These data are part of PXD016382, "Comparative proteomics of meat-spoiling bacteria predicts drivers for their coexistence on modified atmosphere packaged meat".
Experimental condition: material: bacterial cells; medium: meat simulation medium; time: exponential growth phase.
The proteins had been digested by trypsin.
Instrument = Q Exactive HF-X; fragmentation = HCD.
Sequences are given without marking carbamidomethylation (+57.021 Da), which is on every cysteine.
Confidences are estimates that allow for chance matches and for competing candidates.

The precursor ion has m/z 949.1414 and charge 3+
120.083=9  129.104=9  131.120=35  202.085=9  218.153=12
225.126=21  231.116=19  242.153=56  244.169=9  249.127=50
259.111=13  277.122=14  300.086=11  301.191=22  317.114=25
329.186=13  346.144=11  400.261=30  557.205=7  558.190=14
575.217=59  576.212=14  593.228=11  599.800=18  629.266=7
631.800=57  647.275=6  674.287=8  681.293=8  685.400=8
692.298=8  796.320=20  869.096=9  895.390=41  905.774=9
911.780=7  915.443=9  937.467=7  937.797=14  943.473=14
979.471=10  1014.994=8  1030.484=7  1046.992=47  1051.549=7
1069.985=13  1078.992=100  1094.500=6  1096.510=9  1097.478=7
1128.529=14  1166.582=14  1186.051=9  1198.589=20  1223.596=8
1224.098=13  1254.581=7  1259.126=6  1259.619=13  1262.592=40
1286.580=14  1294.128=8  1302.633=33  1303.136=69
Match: LQSADNDNLEEAKKDQEELTNLEAK 60%; alternatively none of these 40%
Annotation: {"y2": 218.153, "y18^2": 1051.549, "y21^2": 1223.596, "y22^2": 1259.126, "y23^2": 1302.633, "b2": 242.153, "b3": 329.186, "y1-18": 129.104, "y23-17^2": 1294.128, "b2-17": 225.126, "a3": 301.191, "p-17^3": 943.473, "y21^2 isotope": 1224.098, "y22^2 isotope": 1259.619, "y23^2 isotope": 1303.136}
Likely co-fragmented peptide: EFSNDVPTETHDDVPADM[Oxidation]M[Oxidation]GLDVGPK (3+), giving y2 244.169, b2 277.122, y4 400.261, b5 593.228, y7 685.400, b6 692.298, y9 979.471, y10 1094.500, y12 1262.592